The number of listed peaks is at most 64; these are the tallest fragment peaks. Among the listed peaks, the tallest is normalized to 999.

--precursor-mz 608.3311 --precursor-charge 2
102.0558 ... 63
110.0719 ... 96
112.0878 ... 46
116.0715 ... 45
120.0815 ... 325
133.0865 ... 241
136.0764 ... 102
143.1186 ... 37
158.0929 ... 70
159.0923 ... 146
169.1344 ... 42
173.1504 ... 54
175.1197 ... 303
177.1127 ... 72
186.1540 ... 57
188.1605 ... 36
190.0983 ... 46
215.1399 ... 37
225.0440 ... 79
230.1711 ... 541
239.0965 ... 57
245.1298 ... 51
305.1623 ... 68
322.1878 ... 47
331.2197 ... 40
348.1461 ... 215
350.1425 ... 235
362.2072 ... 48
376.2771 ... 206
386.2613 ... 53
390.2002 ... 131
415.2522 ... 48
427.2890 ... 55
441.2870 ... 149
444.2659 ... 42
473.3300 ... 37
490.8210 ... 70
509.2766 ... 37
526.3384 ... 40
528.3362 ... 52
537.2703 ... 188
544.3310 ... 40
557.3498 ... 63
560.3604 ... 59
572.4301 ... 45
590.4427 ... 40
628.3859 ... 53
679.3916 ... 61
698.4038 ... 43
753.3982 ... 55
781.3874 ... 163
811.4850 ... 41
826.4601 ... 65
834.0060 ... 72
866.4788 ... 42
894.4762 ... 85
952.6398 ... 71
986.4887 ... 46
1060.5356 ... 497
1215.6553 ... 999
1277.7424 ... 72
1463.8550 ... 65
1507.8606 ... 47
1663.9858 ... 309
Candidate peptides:
#1 (tmt)-C(cam)FPFIFR 0.95
Modified residues: a TMT 6/10/11-plex tag on the N-terminus and carbamidomethylation on C1
Calculated mass: 1214.6473 Da
Error: +0.3 ppm
Bonds covered: 5 of 6
Protein: Malic enzyme (NAD-binding) (maeA, Q0K6Z3)
Taxon: Cupriavidus necator
Measured neutral mass: 1214.648 Da
Peptide ends: one end was not made by the enzyme
Order taken from the database: P3-F4
Fragment ions: R-NH3 immonium at 112.0878 | F immonium at 120.0815 | y1-NH3 at 158.0929 | y1 at 175.1197 | whole tag at 230.1711 | y2-NH3 at 305.1623 | y2 at 322.1878 | a1 at 362.2072 | b1 at 390.2002 | a2 at 509.2766 | b2 at 537.2703 | y5 at 679.3916 | a4 at 753.3982 | b4 at 781.3874 | y6 at 826.4601 | a5 at 866.4788 | b5 at 894.4762 | precursor at 1215.6553

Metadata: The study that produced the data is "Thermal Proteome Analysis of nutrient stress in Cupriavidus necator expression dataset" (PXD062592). Organism: Cupriavidus necator H16. Digestion of the proteins employed trypsin. Instrument used: Q Exactive. Note that fragments of known charge are reported as if singly charged.